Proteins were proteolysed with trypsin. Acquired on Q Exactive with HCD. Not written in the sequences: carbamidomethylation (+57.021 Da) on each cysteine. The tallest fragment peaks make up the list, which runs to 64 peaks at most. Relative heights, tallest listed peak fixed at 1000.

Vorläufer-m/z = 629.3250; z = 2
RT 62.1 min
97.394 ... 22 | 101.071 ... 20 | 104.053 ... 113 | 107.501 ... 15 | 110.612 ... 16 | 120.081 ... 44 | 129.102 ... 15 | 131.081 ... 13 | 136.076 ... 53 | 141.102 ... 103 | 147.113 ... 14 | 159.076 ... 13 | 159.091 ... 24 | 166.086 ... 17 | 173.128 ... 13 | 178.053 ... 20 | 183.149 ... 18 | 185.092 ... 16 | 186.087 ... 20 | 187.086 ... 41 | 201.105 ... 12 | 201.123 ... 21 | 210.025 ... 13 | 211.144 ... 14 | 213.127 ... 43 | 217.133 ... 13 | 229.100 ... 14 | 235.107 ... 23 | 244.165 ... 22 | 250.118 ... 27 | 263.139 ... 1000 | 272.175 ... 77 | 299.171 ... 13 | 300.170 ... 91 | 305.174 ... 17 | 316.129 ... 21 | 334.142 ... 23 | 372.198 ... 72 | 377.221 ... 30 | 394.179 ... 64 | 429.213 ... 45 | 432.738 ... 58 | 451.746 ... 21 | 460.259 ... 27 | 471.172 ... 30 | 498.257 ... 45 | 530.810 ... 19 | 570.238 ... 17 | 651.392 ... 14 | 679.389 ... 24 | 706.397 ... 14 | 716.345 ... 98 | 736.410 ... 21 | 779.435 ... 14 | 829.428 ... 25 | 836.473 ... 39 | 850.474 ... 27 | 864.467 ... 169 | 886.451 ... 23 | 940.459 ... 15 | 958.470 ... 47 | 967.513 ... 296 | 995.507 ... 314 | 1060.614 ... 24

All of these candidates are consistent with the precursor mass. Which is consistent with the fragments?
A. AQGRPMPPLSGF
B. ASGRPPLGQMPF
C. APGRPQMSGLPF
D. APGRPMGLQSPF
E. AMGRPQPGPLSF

Option B. For the b and y ions, the match counts are 1 for A, 12 for B, 4 for C, 4 for D and 1 for E.

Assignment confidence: 0.99
Assigned peaks:
166.086 y1
263.139 y2
394.179 y3
886.451 y8
159.076 b2
372.198 b4
679.389 b7
736.410 b8
864.467 b9
432.738 b9^2
995.507 b10
498.257 b10^2
131.081 a2
651.392 a7
836.473 a9
967.513 a10
183.149 internal PL-CO
186.087 internal GQ
201.105 internal MP-CO
211.144 internal PL
229.100 internal MP
299.171 internal LGQ
101.071 Q immonium
104.053 M immonium
120.081 F immonium